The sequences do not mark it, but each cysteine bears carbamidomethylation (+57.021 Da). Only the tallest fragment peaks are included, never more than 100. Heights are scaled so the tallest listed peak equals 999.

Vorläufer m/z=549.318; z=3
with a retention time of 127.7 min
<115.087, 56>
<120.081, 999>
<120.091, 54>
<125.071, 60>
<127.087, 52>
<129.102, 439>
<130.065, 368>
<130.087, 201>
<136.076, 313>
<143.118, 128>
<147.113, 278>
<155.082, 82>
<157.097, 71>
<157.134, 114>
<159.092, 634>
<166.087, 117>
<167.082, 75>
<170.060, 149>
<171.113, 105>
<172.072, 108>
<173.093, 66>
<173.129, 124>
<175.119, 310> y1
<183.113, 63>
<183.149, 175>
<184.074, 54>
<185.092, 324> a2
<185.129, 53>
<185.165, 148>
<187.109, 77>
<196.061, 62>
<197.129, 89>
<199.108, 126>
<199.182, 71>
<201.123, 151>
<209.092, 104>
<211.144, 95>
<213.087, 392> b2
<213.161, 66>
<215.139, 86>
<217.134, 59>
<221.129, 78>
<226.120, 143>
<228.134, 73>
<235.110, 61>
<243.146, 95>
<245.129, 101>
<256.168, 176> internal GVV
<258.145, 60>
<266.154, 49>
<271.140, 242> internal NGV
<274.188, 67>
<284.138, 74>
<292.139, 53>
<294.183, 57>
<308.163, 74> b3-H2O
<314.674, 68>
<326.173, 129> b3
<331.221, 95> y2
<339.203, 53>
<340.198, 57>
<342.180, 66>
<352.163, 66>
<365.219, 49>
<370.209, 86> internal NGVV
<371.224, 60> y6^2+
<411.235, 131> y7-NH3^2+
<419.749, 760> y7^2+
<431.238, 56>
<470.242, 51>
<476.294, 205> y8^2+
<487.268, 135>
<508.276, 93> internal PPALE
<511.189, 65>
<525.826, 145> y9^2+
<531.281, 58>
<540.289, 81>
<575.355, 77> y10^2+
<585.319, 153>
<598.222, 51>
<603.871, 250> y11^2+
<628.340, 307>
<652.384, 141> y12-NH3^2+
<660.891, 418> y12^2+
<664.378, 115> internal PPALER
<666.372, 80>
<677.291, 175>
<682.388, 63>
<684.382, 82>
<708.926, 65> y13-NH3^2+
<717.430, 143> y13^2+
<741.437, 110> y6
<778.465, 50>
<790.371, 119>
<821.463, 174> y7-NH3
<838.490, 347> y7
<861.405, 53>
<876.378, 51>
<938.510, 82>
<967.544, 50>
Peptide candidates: {"DPLNGVVLPPALERR": "confident"}
Modifications: none
Calculated mass: 1644.9311 Da
Matched intensity: 36%
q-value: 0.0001
Protein match: ATPase family AAA domain-containing protein 3 (atad-3, Q20748)
Residues whose order the peaks leave open: D1-P2, P10-E13

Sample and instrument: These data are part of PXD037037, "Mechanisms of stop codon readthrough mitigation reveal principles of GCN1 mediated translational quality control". The study covers Caenorhabditis elegans and Homo sapiens. Digested with trypsin. Fragmentation by HCD; spectra measured on Q Exactive HF.